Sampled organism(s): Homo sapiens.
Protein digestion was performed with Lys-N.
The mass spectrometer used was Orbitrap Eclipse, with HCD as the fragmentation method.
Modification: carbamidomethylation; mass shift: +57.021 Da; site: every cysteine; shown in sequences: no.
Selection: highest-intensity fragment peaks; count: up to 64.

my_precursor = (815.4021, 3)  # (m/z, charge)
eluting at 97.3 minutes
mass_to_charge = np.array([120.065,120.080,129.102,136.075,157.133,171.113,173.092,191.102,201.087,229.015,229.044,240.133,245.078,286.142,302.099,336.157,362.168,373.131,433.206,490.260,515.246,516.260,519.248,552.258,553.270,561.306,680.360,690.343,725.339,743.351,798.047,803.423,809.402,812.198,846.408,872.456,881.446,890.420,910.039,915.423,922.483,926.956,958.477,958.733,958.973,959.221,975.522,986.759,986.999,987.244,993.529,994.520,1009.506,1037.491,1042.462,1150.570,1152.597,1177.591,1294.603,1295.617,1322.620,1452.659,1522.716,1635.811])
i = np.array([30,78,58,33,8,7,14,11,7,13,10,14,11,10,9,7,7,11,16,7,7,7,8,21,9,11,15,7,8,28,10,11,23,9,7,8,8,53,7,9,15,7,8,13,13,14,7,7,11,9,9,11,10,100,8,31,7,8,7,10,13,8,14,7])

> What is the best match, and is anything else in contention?
KGVDDLDFFIGDEAIEKPTYAT (99%)

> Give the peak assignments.
* 120.065 = y(1)
* 191.102 = y(2)
* 552.258 = y(5)
* 680.360 = y(6)
* 809.402 = y(7)
* 922.483 = y(8)
* 993.529 = y(9)
* 1294.603 = y(12)
* 515.246 = b(5)
* 743.351 = b(7)
* 890.420 = b(8)
* 1037.491 = b(9)
* 519.248 = b(9)++
* 1150.570 = b(10)
* 1322.620 = b(12)
* 1522.716 = b(14)
* 173.092 = y(2)-H2O
* 336.157 = y(3)-H2O
* 975.522 = y(9)-H2O
* 553.270 = y(10)-NH3++
* 725.339 = b(7)-H2O
* 171.113 = internal IG
* 201.087 = internal EA
* 245.078 = internal DE
* 302.099 = internal GDE
* 362.168 = internal PTY
* 373.131 = internal GDEA
* 433.206 = internal FIGD
* 490.260 = internal KPTY
* 120.080 = F immonium
* 136.075 = Y immonium
* 1295.617 = y(12) M+1

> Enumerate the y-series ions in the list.
y1, y2, y5, y6, y7, y8, y9 and y12.

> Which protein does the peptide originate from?
Actin-related protein 3 (ACTR3, P61158), residues 53 to 74.

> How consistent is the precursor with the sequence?
The calculated value is m/z 815.4004, and the resulting error is +2.0 ppm.

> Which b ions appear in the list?
b5, b7, b8, b9, b10, b12 and b14.